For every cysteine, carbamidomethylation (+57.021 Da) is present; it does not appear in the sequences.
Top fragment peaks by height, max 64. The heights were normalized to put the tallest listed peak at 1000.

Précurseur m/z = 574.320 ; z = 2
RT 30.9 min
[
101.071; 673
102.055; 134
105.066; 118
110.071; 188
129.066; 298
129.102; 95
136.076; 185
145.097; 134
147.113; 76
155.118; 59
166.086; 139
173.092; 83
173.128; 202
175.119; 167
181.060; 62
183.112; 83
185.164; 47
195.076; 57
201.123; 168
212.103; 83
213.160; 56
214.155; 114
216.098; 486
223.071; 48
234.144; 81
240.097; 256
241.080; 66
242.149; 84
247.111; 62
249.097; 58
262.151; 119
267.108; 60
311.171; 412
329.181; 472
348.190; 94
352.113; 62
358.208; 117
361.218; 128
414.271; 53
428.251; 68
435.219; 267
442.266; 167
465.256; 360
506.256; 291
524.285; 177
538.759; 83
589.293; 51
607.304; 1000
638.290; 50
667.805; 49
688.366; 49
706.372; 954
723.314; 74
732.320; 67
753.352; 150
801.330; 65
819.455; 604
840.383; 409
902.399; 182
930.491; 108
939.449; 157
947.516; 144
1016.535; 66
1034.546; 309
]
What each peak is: 147.11: y1 +K | 234.14: y2 +S | 348.19: y3 +N | 435.22: y4 +S | 506.26: y5 +A | 607.30: y6 +T | 706.37: y7 +V | 819.46: y8 +L | 947.52: y9 +Q | 1034.55: y10 +S | 201.12: b2 +IS | 329.18: b3 +Q | 442.27: b4 +L | 129.10: y1-H2O | 589.29: y6-H2O | 688.37: y7-H2O | 930.49: y9-NH3 | 465.26: y9-H2O(2+) | 1016.54: y10-H2O | 183.11: b2-H2O | 311.17: b3-H2O | 173.13: a2 | 414.27: a4 | 145.10: int. TA-CO | 173.09: int. TA | 185.16: int. LV-CO | 213.16: int. LV | 214.16: int. QL-CO | 216.10: int. SQ | 242.15: int. QL | 428.25: int. SQLV | 101.07: imm(Q)
Possible identities: {"ISQLVTASNSK": 0.99}
Elemental formula: C48H86N14O18; Calculated monoisotopic mass: 1146.6245 Da; Bond coverage: 10 of 10; Cleavage: one end was not made by the enzyme

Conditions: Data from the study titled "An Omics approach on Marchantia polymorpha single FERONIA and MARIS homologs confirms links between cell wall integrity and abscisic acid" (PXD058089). The material is from Marchantia polymorpha. Sample conditions: run type: fraction series; material: thallus with rhizoids; pooled conditions: Tak-1, Tak-2, Mpfer-1, Mpmri-1; extract: strong cation exchange fractionation; fraction: SCX fraction 5. Digest: trypsin. Fragmentation was carried out by HCD, with Q Exactive Plus as the instrument.